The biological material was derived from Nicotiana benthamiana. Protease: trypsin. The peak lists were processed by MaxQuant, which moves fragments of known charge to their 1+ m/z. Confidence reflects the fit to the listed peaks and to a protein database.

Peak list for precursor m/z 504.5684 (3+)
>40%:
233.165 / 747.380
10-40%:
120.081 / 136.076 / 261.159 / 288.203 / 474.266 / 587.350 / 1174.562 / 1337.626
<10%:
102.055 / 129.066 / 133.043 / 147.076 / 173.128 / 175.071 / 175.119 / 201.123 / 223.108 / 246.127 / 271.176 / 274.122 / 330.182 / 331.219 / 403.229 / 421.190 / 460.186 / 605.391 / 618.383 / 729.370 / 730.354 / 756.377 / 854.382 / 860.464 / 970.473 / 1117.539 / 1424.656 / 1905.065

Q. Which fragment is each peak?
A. 175.119 y1, 331.219 y2, 756.377 y5, 970.473 y7, 1117.539 y8, 1174.562 y9, 1337.626 y10, 1424.656 y11, 175.071 b2, 854.382 y6-NH3, 147.076 a2, 120.081 F immonium, 136.076 Y immonium

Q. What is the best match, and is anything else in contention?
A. SSYGFVDYFDRR 99%

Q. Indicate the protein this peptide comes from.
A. Oligouridylate-binding protein 1-like (LOC104240211, A0A1U7XQW8, Nicotiana sylvestris), residues 86 to 97; it is shared, with other genes numbering 4.

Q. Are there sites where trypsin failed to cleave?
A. Yes, 1: after R11.

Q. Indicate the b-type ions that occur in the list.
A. b2.

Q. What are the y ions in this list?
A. y1, y2, y5, y7, y8, y9, y10 and y11.